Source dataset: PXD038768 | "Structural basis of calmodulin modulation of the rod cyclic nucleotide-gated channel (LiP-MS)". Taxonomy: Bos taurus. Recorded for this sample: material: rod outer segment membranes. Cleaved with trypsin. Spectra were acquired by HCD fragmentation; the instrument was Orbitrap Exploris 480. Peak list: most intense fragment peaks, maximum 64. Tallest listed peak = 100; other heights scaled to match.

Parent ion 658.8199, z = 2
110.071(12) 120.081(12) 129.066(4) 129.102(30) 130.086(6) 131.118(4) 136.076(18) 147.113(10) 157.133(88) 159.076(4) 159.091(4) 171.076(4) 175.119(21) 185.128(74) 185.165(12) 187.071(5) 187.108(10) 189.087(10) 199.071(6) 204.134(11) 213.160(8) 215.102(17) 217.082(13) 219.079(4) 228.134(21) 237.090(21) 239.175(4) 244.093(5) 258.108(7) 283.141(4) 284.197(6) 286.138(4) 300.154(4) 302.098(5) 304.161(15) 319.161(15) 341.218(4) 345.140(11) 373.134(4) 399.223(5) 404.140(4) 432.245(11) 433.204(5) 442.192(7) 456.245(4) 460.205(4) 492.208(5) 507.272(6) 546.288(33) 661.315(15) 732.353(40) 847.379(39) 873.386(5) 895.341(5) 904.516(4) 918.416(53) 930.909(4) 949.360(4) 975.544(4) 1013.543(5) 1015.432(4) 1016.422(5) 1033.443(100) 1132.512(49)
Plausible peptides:
1. ALVDADADLEER | confident, 99%
Calculated monoisotopic mass: 1315.6256 Da | Bond coverage: 10 of 11 | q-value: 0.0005 | From protein: Charged multivesicular body protein 2A (CHMP2A, Q3T0U5) | Organism: Bos taurus | Peptide ends: one end was not made by the enzyme | Order taken from the database: A1-L2
Ion assignments:
* 175.119 = y1
* 304.161 = y2
* 433.204 = y3
* 546.288 = y4
* 661.315 = y5
* 732.353 = y6
* 847.379 = y7
* 918.416 = y8
* 1033.443 = y9
* 1132.512 = y10
* 185.128 = b2
* 284.197 = b3
* 399.223 = b4
* 1015.432 = y9-H2O
* 1016.422 = y9-NH3
* 157.133 = a2
* 159.076 = int DA-CO
* 185.165 = int LV-CO
* 187.071 = int DA
* 187.108 = int VD-CO
* 213.160 = int LV
* 215.102 = int VD
* 258.108 = int ADA
* 286.138 = int VDA
* 300.154 = int ADL
* 302.098 = int DAD
* 373.134 = int DADA